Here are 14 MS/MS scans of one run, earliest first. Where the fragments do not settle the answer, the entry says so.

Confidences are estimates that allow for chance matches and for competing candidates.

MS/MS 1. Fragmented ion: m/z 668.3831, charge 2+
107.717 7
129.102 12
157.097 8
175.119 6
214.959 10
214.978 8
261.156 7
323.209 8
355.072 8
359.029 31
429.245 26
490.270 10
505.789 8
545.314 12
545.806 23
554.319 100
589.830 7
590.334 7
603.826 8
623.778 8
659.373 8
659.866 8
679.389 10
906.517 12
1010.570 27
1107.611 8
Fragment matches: 261.156 y2 | 429.245 y4 | 1010.570 y9 | 505.789 y9++ | 1107.611 y10 | 554.319 y10++ | 589.830 y11++ | 157.097 b2 | 906.517 b9 | 545.806 y10-NH3++ | 129.102 a2 | 659.373 precursor-NH3++ | 323.209 internal PPK | 679.389 internal PPKNNK | 590.334 y11++ isotope
Peptide call: VGAPPKNNKPANK as its M+1 isotope 90%
Bond coverage: 5 of 12 | Order taken from the database: V1-G2, P5-K9, P10-A11, N12-K13

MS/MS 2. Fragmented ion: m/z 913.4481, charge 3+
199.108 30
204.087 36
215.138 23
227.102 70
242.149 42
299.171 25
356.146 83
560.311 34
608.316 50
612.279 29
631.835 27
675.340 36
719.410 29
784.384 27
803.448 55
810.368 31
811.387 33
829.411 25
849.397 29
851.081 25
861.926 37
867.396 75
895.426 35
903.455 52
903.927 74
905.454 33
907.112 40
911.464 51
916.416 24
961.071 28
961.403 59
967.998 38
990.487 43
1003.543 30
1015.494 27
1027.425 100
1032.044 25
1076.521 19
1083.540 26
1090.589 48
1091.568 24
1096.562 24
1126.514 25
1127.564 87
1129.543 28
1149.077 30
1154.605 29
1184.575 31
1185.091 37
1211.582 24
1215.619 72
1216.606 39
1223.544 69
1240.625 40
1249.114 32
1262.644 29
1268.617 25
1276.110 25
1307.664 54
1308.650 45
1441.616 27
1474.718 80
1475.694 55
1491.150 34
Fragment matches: 560.311 y6 | 675.340 y7 | 803.448 y8 | 1003.543 y10 | 1090.589 y11 | 1262.644 y13 | 631.835 y13++ | 811.387 y16++ | 861.926 y17++ | 911.464 y18++ | 967.998 y19++ | 1032.044 y20++ | 1096.562 y21++ | 1211.582 y23++ | 1276.110 y24++ | 851.081 y24+++ | 916.416 b8 | 1015.494 b9 | 1475.694 b13 | 907.112 precursor-H2O+++
Peptide call: SVEDDEKIVTTEETASSLKDGTVGAR as its M+1 isotope 99%
Bond coverage: 14 of 25 | Order taken from the database: S1-V2, T11-E13, T14-A15, S17-L18, G21-R26

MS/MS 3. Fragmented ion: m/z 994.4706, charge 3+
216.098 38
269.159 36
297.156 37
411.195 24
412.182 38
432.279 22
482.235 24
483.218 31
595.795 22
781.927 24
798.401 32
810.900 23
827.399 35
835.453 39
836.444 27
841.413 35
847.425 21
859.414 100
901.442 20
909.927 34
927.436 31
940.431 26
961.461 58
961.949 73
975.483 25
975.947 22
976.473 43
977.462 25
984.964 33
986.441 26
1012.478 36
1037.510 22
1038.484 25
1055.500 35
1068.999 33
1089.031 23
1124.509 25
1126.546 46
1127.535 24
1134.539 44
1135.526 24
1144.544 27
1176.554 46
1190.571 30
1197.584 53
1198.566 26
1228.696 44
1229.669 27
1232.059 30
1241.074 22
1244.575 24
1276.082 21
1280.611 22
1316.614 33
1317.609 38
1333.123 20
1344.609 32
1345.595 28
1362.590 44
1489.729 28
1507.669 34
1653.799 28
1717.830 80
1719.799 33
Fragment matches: 432.279 y4 | 798.401 y7 | 927.436 y8 | 1055.500 y9 | 1126.546 y10 | 1197.584 y11 | 1344.609 y12 | 1507.669 y13 | 810.900 y14++ | 1717.830 y15 | 859.414 y15++ | 909.927 y16++ | 1068.999 y19++ | 1176.554 y21++ | 1276.082 y23++ | 1333.123 y24++ | 216.098 b3 | 1037.510 y9-H2O | 1038.484 y9-NH3 | 1280.611 y12-CH4SO | 901.442 y16-NH3++ | 1124.509 y20-NH3++ | 1144.544 y21-CH4SO++ | 1232.059 y22-NH3++ | 297.156 b4-H2O | 411.195 b5-H2O | 412.182 b5-NH3 | 482.235 b6-H2O | 483.218 b6-NH3 | 1244.575 b13-H2O
Peptide call: GASVNAQSQNGFTPLYM(ox)AAQENHDSVVK as its M+2 isotope 99%
Bond coverage: 16 of 27 | Order taken from the database: G1-S3, A6-Q7, S8-Q9, N10-F12, N22-D24, S25-K28

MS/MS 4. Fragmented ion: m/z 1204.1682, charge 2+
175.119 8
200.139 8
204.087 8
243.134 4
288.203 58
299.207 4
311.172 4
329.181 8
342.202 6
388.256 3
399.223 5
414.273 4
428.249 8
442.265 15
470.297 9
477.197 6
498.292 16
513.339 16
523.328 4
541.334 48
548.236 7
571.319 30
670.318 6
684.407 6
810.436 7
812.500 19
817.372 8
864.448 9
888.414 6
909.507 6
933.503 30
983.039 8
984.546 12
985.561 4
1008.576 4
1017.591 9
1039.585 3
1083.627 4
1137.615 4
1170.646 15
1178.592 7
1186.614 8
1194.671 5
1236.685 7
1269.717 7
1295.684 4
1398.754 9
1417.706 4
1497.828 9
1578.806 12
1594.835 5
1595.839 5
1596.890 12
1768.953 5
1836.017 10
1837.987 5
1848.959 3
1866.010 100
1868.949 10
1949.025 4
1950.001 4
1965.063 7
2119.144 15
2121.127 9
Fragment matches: 175.119 y1 | 288.203 y2 | 571.319 y5 | 684.407 y6 | 812.500 y7 | 984.546 y9 | 1083.627 y10 | 1170.646 y11 | 1269.717 y12 | 1398.754 y13 | 1497.828 y14 | 1596.890 y15 | 1768.953 y17 | 1866.010 y18 | 933.503 y18++ | 1965.063 y19 | 983.039 y19++ | 1039.585 y20++ | 200.139 b2 | 329.181 b3 | 442.265 b4 | 541.334 b5 | 810.436 b8 | 909.507 b9 | 1008.576 b10 | 1137.615 b11 | 1236.685 b12 | 1594.835 b16 | 1836.017 b18 | 2119.144 b21 | 1848.959 y18-NH3 | 311.172 b3-H2O | 523.328 b5-H2O | 414.273 a4 | 513.339 a5 | 1194.671 precursor-H2O++ | 243.134 internal EI | 342.202 internal EIV | 470.297 internal KEIV | 1595.839 b16 isotope
Peptide call: AKEIVPGDVVEVSVGDKIPADIR as its M+1 isotope 99%
Bond coverage: 17 of 22 | Order taken from the database: A1-K2, G7-D8, G15-D16, P19-D21

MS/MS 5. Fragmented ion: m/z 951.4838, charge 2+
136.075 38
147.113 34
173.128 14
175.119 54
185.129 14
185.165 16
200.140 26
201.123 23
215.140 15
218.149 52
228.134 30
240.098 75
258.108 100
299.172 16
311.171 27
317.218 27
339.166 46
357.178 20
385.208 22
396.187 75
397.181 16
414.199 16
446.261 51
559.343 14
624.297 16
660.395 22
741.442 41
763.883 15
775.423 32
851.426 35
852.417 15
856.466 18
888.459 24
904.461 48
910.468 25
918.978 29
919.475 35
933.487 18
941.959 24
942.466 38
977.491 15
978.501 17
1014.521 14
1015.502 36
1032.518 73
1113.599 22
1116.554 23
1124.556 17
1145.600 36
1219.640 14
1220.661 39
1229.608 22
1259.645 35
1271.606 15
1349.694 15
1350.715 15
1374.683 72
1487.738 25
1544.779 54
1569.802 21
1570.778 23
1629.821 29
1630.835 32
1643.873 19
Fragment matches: 147.113 y1 | 218.149 y2 | 317.218 y3 | 446.261 y4 | 559.343 y5 | 660.395 y6 | 775.423 y7 | 904.461 y8 | 1032.518 y9 | 1145.600 y10 | 1259.645 y11 | 1374.683 y12 | 1487.738 y13 | 1544.779 y14 | 258.108 b2 | 357.178 b3 | 414.199 b4 | 200.140 y2-H2O | 201.123 y2-NH3 | 1014.521 y9-H2O | 1015.502 y9-NH3 | 763.883 y14-H2O++ | 240.098 b2-H2O | 339.166 b3-H2O | 396.187 b4-H2O | 624.297 b6-H2O | 851.426 b8-H2O | 852.417 b8-NH3 | 941.959 precursor-H2O++ | 942.466 precursor-NH3++ | 215.140 internal TI | 228.134 internal QV | 385.208 internal VGLD
Peptide call: EQVGLDNLQEDTIEVAK as its M+1 isotope 99%
Bond coverage: 15 of 16 | Order taken from the database: E1-Q2

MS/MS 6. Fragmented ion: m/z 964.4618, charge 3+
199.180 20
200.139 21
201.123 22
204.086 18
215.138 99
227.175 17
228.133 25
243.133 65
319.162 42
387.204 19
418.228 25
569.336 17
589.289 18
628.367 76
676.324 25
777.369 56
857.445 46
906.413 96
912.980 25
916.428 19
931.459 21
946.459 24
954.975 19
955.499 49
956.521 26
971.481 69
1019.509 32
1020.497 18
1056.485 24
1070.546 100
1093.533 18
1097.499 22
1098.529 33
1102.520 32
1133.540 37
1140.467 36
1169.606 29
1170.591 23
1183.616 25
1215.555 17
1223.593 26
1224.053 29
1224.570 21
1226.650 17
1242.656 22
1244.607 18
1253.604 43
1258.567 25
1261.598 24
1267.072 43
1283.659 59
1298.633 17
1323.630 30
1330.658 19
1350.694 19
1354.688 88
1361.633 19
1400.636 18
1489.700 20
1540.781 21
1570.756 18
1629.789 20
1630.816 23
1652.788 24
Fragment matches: 589.289 y5 | 676.324 y6 | 777.369 y7 | 906.413 y8 | 1019.509 y9 | 1133.540 y10 | 1261.598 y11 | 1489.700 y13 | 1652.788 y14 | 1267.072 y22++ | 1323.630 y23++ | 243.133 b2 | 1056.485 b18++ | 1258.567 y22-NH3++ | 215.138 a2
Peptide call: EIISNEGNEIHYEVQNIETSGEIDR as its M+3 isotope 85%
Bond coverage: 11 of 24 | Order taken from the database: E1-I2, S4-H11, E13-V14, G21-R25

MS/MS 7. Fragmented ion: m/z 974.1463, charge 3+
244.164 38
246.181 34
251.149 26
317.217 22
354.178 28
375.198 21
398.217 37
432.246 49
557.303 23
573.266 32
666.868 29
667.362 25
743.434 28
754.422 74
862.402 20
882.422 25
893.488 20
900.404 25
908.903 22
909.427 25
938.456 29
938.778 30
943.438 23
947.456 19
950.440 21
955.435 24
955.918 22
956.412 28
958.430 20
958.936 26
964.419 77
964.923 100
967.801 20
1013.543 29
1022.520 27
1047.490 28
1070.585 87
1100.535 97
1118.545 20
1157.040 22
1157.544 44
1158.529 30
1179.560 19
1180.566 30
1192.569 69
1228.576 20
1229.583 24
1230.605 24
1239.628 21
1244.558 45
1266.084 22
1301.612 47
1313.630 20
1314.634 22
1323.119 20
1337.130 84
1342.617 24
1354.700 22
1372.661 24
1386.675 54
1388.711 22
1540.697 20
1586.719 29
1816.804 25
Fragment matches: 246.181 y2 | 317.217 y3 | 666.868 y12++ | 1158.529 b10 | 1342.617 b12 | 1586.719 b14 | 1157.040 b20++ | 1192.569 b21++ | 1266.084 b22++ | 1301.612 b23++ | 1337.130 b24++ | 1386.675 b25++ | 967.801 precursor-NH3+++ | 1157.544 b20++ isotope
Peptide call: LRDQMEENAALAEDLAQREEAFAAVK as its M+2 isotope 85%
Bond coverage: 9 of 25 | Order taken from the database: L1-A10, L11-A12, E13-D14, L15-E20

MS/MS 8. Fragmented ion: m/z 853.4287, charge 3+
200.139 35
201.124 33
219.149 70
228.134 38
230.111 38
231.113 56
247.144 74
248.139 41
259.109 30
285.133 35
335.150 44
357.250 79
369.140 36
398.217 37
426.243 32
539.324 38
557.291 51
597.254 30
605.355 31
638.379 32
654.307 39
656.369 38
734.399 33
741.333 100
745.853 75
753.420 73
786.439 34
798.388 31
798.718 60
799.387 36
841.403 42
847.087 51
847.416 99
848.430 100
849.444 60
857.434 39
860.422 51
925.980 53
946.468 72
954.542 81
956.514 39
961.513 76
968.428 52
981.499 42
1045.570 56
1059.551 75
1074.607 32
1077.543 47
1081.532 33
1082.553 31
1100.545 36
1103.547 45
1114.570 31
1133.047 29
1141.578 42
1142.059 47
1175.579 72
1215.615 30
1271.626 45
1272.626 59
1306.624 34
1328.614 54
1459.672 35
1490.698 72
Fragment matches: 605.355 y5 | 734.399 y6 | 848.430 y7 | 961.513 y8 | 1074.607 y9 | 925.980 y16++ | 1141.578 y20++ | 981.499 y17-NH3++ | 1133.047 y20-NH3++ | 259.109 b2-NH3 | 968.428 b17-NH3++ | 248.139 a2 | 847.087 precursor-H2O+++ | 847.416 precursor-NH3+++
Peptide call: QFESSQGPQHTQQLLNEIVSMR as its M+1 isotope 60%; QFESSQ(deam)GPQHTQQLLNEIVSMR 15%; Q(deam)FESSQGPQHTQQLLNEIVSMR 5%
Deamidation and a 13C precursor both add about 1 Da.

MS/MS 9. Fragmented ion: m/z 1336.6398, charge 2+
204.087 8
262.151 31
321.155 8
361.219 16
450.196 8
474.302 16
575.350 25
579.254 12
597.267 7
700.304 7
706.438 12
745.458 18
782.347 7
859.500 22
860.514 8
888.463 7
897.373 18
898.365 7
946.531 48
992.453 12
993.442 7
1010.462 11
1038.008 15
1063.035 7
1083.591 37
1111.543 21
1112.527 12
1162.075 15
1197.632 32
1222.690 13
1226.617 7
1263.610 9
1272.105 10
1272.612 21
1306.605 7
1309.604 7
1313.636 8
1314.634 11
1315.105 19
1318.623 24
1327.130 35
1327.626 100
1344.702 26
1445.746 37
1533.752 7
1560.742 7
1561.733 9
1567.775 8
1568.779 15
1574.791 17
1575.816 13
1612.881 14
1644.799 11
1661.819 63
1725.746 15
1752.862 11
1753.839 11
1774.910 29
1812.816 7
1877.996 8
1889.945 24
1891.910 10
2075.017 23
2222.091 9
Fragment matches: 262.151 y2 | 361.219 y3 | 474.302 y4 | 575.350 y5 | 745.458 y7 | 859.500 y8 | 946.531 y9 | 1083.591 y10 | 1197.632 y11 | 1344.702 y12 | 1445.746 y13 | 1574.791 y14 | 1661.819 y15 | 1774.910 y16 | 1889.945 y17 | 2075.017 y19 | 1038.008 y19++ | 2222.091 y20 | 1111.543 y20++ | 1162.075 y21++ | 1272.105 y23++ | 450.196 b5 | 597.267 b6 | 782.347 b8 | 897.373 b9 | 1010.462 b10 | 1725.746 b16 | 1644.799 y15-NH3 | 1263.610 y23-NH3++ | 579.254 b6-H2O | 992.453 b10-H2O | 993.442 b10-NH3 | 1327.130 precursor-H2O++ | 1327.626 precursor-NH3++ | 1272.612 y23++ isotope
Peptide call: GAGYTFGQDISETFNHSNGLTLVSR as its M+1 isotope 99%
Bond coverage: 19 of 24 | Order taken from the database: G1-A2, G3-Y4, G7-Q8, G19-L20, S24-R25

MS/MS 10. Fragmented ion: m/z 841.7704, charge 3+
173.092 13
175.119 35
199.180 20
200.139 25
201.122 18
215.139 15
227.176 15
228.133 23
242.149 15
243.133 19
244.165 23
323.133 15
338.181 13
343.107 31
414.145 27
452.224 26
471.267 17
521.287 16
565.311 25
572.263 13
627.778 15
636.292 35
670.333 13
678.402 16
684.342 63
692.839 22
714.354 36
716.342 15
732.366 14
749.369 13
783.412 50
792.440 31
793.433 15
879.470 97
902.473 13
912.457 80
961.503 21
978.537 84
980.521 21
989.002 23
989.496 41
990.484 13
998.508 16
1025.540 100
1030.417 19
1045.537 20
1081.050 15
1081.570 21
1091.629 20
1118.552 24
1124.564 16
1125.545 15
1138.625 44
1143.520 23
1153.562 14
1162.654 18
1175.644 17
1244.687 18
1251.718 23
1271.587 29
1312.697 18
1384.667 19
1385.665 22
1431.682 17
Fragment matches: 175.119 y1 | 521.287 y4 | 684.342 y5 | 783.412 y6 | 912.457 y7 | 1025.540 y8 | 1138.625 y9 | 1251.718 y10 | 961.503 y15++ | 1030.417 b7 | 1143.520 b8 | 572.263 b8++ | 1271.587 b9 | 636.292 b9++ | 1384.667 b10 | 692.839 b10++ | 749.369 b11++ | 627.778 b9-NH3++ | 1385.665 b10 isotope
Peptide call: WEERWENLQLILEVYQFAR as its M+1 isotope 99%
Bond coverage: 11 of 18 | Order taken from the database: W1-R4, W5-N7, Q16-A18

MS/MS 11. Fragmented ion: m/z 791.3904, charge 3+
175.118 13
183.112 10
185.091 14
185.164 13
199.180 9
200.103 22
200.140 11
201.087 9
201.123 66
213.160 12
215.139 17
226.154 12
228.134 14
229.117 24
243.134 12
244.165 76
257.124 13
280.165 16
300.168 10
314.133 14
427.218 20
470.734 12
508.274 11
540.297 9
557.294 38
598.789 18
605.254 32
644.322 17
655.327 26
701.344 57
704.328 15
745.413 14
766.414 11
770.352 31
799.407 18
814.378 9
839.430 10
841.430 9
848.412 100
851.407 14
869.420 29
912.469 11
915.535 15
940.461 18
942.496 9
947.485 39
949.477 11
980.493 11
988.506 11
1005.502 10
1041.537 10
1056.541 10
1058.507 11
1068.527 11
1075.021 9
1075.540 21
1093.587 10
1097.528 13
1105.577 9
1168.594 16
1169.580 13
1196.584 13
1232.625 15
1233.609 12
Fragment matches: 244.165 y2 | 557.294 y5 | 644.322 y6 | 701.344 y7 | 848.412 y8 | 947.485 y9 | 1075.540 y10 | 229.117 b2 | 655.327 b6 | 1097.528 b10 | 226.154 y2-H2O | 1058.507 y10-NH3 | 508.274 b5-H2O | 201.123 a2 | 185.091 internal PS | 200.103 internal AQ | 200.140 internal QV-CO | 215.139 internal IE-CO | 228.134 internal QV | 243.134 internal IE | 257.124 internal QQ | 314.133 internal PTD | 427.218 internal PSIE | 540.297 internal PSIEL
Peptide call: DLPSIELDDVAQQVFGSPTDPK as its M+1 isotope 75%; DLPSIELDDVAQ(deam)QVFGSPTDPK 20%
Deamidation and a 13C precursor both add about 1 Da.

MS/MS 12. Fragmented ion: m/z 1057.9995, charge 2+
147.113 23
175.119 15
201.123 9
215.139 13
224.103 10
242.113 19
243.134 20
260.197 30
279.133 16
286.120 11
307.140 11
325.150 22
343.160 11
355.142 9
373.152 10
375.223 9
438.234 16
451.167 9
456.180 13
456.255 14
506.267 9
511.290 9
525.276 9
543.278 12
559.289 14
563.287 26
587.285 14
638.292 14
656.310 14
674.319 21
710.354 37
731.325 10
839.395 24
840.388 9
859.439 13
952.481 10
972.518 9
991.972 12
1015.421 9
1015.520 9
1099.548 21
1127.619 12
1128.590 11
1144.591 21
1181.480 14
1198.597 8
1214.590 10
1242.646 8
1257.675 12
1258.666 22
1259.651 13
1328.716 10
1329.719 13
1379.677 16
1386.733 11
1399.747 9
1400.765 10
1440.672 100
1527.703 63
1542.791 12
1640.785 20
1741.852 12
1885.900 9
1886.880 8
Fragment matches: 147.113 y1 | 260.197 y2 | 375.223 y3 | 506.267 y4 | 563.287 y5 | 710.354 y6 | 839.395 y7 | 952.481 y8 | 1099.548 y9 | 1214.590 y10 | 1440.672 y12 | 1527.703 y13 | 1640.785 y14 | 1741.852 y15 | 1885.900 y17 | 991.972 y18++ | 286.120 b3 | 373.152 b4 | 587.285 b6 | 674.319 b7 | 355.142 b4-H2O | 656.310 b7-H2O | 559.289 a6 | 201.123 internal LS | 215.139 internal TL | 224.103 internal PGS-H2O | 242.113 internal PGS | 243.134 internal LE | 343.160 internal PGST | 451.167 internal FGMD | 543.278 internal PGSTLS | 731.325 internal PEDFLE
Peptide call: MPGSTLSPEDFLEFGMDIK as its M+1 isotope 99%
Bond coverage: 17 of 18 | Order taken from the database: P8-E9

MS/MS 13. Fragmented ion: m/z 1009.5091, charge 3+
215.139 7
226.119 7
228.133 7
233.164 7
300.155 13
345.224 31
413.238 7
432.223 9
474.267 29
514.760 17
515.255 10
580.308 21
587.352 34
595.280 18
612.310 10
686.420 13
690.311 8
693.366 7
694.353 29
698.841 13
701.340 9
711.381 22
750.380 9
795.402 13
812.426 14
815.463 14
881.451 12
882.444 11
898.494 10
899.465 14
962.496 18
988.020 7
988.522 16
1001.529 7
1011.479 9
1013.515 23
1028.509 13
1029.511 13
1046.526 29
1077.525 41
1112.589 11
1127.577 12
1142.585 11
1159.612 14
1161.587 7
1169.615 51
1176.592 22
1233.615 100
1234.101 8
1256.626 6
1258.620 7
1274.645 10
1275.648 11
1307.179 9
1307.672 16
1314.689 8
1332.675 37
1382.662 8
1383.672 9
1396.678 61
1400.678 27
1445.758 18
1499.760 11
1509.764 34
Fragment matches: 345.224 y3 | 587.352 y5 | 686.420 y6 | 815.463 y7 | 962.496 y8 | 1077.525 y9 | 1176.592 y10 | 1233.615 y11 | 1396.678 y12 | 698.841 y12++ | 1509.764 y13 | 612.310 b5 | 711.381 b6 | 812.426 b7 | 899.465 b8 | 1046.526 b9 | 1159.612 b10 | 1274.645 b11 | 898.494 y8-CH4SO | 1112.589 y10-CH4SO | 1169.615 y11-CH4SO | 1332.675 y12-CH4SO | 1445.758 y13-CH4SO | 595.280 b5-NH3 | 693.366 b6-H2O | 694.353 b6-NH3 | 795.402 b7-NH3 | 881.451 b8-H2O | 1028.509 b9-H2O | 1142.585 b10-NH3 | 1256.626 b11-H2O | 1400.678 b13-H2O | 1499.760 b14-H2O | 228.133 internal LN | 300.155 internal VE(me)G | 413.238 internal VE(me)GL | 1029.511 b9-H2O isotope | 1275.648 b11 isotope
Peptide call: QQLNQVTSFIDGSVIYGVDM(ox)EVVE(me)GLR 35%

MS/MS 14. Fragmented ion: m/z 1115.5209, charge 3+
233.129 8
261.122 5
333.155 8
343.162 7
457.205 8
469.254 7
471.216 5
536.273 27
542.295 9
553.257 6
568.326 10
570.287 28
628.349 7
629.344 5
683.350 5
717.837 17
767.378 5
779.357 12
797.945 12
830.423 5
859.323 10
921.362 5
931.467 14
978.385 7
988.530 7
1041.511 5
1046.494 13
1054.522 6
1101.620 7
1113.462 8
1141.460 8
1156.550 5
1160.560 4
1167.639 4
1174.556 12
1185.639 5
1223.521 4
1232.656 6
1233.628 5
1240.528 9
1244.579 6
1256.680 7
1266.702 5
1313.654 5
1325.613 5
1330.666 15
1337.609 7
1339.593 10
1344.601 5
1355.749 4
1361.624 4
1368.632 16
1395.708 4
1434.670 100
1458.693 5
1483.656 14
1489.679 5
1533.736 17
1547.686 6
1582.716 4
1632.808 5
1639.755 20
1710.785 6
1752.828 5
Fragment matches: 469.254 y3 | 568.326 y4 | 683.350 y5 | 830.423 y6 | 931.467 y7 | 1046.494 y8 | 1174.556 y9 | 1337.609 y10 | 1434.670 y11 | 717.837 y11++ | 1533.736 y12 | 767.378 y12++ | 1632.808 y13 | 343.162 b3 | 457.205 b4 | 570.287 b5 | 1361.624 b12 | 1547.686 b14 | 1156.550 y9-H2O | 553.257 b5-NH3 | 1344.601 b12-NH3 | 542.295 a5 | 233.129 internal PY-CO | 261.122 internal PY
Peptide call: VQDNIPNSWSGYEGYVVPYQDTFDVFFR as its M+2 isotope 98%
Bond coverage: 16 of 27 | Order taken from the database: V1-D3, P6-Y12, E13-G14, F26-R28

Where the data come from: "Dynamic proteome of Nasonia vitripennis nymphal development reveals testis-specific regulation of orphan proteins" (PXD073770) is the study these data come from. The sample comes from Nasonia vitripennis. Tissues crushed in liquid nitrogen, lysed in PBS with 0.1% SDS and protease inhibitors; 15 µg short-run SDS-PAGE, single band in-gel reduced, alkylated, trypsin-digested; label-free nanoLC-MS/MS on Q Exactive HF. The protein sample was treated with trypsin for digestion. Instrument | Q Exactive HF.